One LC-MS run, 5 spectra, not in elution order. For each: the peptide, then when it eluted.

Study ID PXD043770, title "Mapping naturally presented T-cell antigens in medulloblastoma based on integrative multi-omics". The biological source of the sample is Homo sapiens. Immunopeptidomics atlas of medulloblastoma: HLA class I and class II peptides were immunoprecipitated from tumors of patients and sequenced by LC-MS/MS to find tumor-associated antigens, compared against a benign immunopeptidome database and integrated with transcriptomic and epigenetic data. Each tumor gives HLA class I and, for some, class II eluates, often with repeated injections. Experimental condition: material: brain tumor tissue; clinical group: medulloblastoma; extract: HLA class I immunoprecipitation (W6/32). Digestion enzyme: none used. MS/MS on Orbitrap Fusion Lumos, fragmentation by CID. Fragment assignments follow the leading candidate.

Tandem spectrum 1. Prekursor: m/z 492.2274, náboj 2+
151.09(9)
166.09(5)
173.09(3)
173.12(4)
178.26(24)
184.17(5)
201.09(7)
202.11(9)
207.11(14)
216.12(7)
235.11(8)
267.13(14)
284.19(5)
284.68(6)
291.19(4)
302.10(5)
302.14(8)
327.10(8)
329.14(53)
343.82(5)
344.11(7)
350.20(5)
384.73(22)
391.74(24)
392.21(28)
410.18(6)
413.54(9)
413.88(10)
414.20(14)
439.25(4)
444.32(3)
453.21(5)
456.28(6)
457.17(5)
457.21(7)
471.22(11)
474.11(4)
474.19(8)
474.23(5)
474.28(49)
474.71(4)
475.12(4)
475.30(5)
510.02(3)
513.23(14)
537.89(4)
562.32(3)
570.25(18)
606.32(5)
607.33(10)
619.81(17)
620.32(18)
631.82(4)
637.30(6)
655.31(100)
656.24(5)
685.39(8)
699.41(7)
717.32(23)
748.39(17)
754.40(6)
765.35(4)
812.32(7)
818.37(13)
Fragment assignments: y(1) +F = 166.09; y(2) +T = 267.13; y(3) +F = 414.20; y(4) +G = 471.22; y(6) +PS = 655.31; b(2) +AE = 201.09; b(3) +Q = 329.14; b(5) +PS = 513.23; b(6) +G = 570.25; b(7) +F = 717.32; b(8) +T = 818.37; y(4)-H2O = 453.21; y(6)-H2O = 637.30; y(7)-H2O = 765.35; a(2) = 173.09
Top candidate: AEQPSGFTF, probability 99%
RT (min): 61.1

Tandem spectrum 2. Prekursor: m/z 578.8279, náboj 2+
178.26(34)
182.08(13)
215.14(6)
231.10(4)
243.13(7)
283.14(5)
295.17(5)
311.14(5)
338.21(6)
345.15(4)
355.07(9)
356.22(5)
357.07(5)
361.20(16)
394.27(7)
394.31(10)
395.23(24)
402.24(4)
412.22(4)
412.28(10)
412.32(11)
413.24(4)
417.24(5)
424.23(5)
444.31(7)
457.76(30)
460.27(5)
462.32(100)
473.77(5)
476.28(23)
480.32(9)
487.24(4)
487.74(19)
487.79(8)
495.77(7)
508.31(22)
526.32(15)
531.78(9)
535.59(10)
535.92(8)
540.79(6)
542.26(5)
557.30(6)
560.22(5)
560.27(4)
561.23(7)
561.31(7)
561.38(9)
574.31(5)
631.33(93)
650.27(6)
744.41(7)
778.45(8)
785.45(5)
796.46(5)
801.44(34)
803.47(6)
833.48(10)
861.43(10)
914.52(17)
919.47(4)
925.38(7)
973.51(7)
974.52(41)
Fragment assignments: y(2) +WR = 361.20; y(3) +V = 460.27; y(4) +N = 574.31; y(5) +G = 631.33; y(6) +L = 744.41; y(7) +G = 801.44; y(8) +I = 914.52; y(8)^2 = 457.76; b(2) +EI = 243.13; b(3) +I = 356.22; b(4) +G = 413.24; b(5) +L = 526.32; b(8) +GNV = 796.46; b(3)-H2O = 338.21; b(4)-H2O = 395.23; b(5)-H2O = 508.31; b(8)-H2O = 778.45; a(2) = 215.14
Top candidate: EIIGLGNVWR, probability 99%
RT (min): 67.8

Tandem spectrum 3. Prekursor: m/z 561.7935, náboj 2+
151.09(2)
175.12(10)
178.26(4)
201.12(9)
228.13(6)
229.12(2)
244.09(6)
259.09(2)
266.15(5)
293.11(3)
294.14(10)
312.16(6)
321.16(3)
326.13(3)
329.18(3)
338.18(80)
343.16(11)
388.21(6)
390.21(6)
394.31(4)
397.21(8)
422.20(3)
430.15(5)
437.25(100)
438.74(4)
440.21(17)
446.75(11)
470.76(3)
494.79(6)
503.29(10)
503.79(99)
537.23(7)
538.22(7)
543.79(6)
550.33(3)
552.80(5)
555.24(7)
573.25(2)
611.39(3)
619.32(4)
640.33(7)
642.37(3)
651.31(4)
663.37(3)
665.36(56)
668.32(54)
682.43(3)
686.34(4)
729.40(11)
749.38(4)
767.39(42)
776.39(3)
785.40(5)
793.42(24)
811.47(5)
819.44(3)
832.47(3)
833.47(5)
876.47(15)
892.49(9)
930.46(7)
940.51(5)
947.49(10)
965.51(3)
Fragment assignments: y(1) +R = 175.12; y(2) +Y = 338.18; y(3) +V = 437.25; y(4) +I = 550.33; y(5) +D = 665.36; y(6) +Q = 793.42; y(6)^2 = 397.21; y(7) +V = 892.49; y(7)^2 = 446.75; b(5) = 573.25; b(6) +I = 686.34; b(7) +V = 785.40; y(2)-NH3 = 321.16; y(6)-NH3 = 776.39; y(6)-H2O^2 = 388.21; b(3)-H2O = 312.16; b(4)-H2O = 440.21; b(5)-H2O = 555.24; b(6)-H2O = 668.32; b(7)-H2O = 767.39; b(8)-H2O = 930.46; internal-TV = 201.12; internal-VQ = 228.13; internal-DI = 229.12; internal-QD = 244.09; internal-TVQ = 329.18; internal-VQD = 343.16
Top candidate: ETVQDIVYR, probability 99%
RT (min): 46.1

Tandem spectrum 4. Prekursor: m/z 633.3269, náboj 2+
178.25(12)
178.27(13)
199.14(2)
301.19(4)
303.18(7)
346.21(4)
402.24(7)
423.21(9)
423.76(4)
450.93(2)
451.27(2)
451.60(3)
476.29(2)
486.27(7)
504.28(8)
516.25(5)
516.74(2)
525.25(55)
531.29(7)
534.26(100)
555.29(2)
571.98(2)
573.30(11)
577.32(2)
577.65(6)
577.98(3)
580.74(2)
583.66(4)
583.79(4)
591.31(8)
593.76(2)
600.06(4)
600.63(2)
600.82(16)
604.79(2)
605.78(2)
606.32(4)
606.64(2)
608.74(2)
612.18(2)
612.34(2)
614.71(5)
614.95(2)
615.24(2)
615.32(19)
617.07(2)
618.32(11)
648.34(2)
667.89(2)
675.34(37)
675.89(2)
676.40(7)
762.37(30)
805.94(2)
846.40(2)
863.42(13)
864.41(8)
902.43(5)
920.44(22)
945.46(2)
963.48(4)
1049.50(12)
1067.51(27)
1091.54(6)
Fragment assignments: y(2) +QR = 303.18; y(3) +V = 402.24; y(4) +E = 531.29; y(5) +S = 618.32; y(6) +G = 675.34; y(7) +S = 762.37; y(8) +T = 863.42; y(9) +G = 920.44; y(10) +F = 1067.51; y(10)^2 = 534.26; y(11)^2 +V = 583.79; b(2) +VV = 199.14; b(3) +F = 346.21; b(5) +GT = 504.28; b(6) +S = 591.31; b(7) +G = 648.34; b(9) +SE = 864.41; b(10) +V = 963.48; b(11) +Q = 1091.54; y(8)-H2O^2 = 423.21; y(9)-H2O = 902.43; y(10)-H2O = 1049.50; y(10)-H2O^2 = 525.25; b(5)-H2O = 486.27; b(6)-H2O = 573.30; b(9)-H2O = 846.40; b(10)-H2O = 945.46; a(5) = 476.29
Top candidate: VVFGTSGSEVQR, probability 99%
RT (min): 37.6

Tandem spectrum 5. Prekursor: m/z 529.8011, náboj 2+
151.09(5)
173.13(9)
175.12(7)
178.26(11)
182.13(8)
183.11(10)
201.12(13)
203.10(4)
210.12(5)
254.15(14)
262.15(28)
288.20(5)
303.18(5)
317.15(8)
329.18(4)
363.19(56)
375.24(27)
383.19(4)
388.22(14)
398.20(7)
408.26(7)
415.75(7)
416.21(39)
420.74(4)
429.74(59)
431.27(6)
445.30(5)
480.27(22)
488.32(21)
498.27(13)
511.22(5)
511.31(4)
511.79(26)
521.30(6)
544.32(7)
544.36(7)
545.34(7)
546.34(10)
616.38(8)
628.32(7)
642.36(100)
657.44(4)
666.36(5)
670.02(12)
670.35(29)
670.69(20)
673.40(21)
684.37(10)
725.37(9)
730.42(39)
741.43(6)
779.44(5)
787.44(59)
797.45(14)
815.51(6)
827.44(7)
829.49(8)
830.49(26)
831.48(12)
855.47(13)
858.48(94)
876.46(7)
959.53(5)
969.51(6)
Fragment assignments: y(1) +R = 175.12; y(2) +S = 262.15; y(3) +L = 375.24; y(4) +I = 488.32; y(5) +Q = 616.38; y(6) +G = 673.40; y(7) +G = 730.42; y(8) +G = 787.44; y(9) +A = 858.48; y(9)^2 = 429.74; y(10) +T = 959.53; y(10)^2 = 480.27; b(2) +VT = 201.12; b(4) +AG = 329.18; b(8) = 684.37; b(9) +L = 797.45; y(9)-H2O^2 = 420.74; b(2)-H2O = 183.11; b(3)-H2O = 254.15; b(8)-H2O = 666.36; b(9)-H2O = 779.44; a(2) = 173.13
Top candidate: VTAGGGQILSR, probability 99%
Likely co-fragmented peptide: TTNVPEIQR, 2+, precursor 529.29. Ions: b(2) = 203.10; y(2) = 303.18; b(3) = 317.15; b(4) = 416.21; y(5) = 642.36; y(6) = 741.43; y(7) = 855.47
RT (min): 32.9